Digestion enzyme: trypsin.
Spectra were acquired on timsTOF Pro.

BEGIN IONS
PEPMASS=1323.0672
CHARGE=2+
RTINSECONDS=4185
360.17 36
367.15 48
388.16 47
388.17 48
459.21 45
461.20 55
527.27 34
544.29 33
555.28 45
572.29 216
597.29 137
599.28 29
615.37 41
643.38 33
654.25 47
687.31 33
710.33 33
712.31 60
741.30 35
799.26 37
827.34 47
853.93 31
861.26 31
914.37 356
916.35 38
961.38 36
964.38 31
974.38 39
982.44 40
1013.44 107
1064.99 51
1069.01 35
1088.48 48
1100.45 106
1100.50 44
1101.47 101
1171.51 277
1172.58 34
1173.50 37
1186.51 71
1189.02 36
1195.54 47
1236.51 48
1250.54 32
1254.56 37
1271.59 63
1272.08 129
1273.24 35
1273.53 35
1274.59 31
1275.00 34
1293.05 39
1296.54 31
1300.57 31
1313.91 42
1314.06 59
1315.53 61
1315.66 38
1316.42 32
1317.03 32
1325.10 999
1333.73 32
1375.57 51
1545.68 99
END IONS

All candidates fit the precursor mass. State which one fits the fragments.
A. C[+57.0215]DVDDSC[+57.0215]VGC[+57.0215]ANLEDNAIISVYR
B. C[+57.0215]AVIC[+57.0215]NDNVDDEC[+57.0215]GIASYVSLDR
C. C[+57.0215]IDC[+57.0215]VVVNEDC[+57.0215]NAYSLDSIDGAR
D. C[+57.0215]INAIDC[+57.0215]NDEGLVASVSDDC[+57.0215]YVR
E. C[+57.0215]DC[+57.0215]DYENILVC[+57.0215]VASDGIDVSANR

Answer: D

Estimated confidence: confident, 99%
Fragment matches: 597.29 (y4), 712.31 (y5), 827.34 (y6), 914.37 (y7), 1013.44 (y8), 1100.45 (y9), 1171.51 (y10), 1186.51 (y21++), 388.16 (b3), 459.21 (b4), 572.29 (b5), 687.31 (b6), 961.38 (b8), 1375.57 (b12), 1545.68 (b14), 360.17 (a3), 544.29 (a5), 1314.06 (precursor-H2O++)